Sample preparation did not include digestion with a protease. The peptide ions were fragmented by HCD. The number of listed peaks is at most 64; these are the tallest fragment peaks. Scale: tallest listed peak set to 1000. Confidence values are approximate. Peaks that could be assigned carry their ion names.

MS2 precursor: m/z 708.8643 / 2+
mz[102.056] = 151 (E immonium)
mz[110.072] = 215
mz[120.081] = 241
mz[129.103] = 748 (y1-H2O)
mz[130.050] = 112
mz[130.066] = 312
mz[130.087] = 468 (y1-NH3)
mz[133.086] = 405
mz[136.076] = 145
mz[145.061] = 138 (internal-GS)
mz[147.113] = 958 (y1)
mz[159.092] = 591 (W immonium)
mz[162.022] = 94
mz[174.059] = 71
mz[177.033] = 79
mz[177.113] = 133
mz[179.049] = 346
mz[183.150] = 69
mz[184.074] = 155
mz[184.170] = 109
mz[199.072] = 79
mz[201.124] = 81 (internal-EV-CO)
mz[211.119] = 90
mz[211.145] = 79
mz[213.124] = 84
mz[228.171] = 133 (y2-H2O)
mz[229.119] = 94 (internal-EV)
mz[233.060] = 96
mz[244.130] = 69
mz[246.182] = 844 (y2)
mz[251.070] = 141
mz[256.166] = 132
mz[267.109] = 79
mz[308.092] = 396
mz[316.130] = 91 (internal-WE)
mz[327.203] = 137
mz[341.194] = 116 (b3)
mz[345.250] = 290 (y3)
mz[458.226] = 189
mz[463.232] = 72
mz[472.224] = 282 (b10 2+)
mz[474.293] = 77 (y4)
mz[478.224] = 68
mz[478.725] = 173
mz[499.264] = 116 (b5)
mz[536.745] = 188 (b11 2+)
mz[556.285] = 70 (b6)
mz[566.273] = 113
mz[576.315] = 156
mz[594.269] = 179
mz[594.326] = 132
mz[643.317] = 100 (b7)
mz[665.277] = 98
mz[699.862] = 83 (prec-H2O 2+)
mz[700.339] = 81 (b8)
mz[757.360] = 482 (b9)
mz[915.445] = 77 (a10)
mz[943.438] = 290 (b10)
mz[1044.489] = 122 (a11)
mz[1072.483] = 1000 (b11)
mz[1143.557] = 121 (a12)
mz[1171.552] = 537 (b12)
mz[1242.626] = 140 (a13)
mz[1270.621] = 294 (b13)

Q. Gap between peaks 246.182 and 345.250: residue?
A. The match is valine (V): gap 99.068, residue mass 99.068.

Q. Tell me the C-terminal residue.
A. Lysine, symbol K.

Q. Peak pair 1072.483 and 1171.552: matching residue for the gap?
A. The distance between the peaks is 99.069, which fits the residue mass of valine (V), 99.068.

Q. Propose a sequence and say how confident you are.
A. (+42.01)-AARSAGSGGWEVVK, 99%

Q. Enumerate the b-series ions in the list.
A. b3, b5, b6, b7, b8, b9, b10, b11, b12 and b13.

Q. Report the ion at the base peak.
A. Peak m/z 1072.483 -> b11: the first 11 residues (AARSAGSGGWE), charge 1+.

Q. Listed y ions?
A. y1, y2, y3 and y4.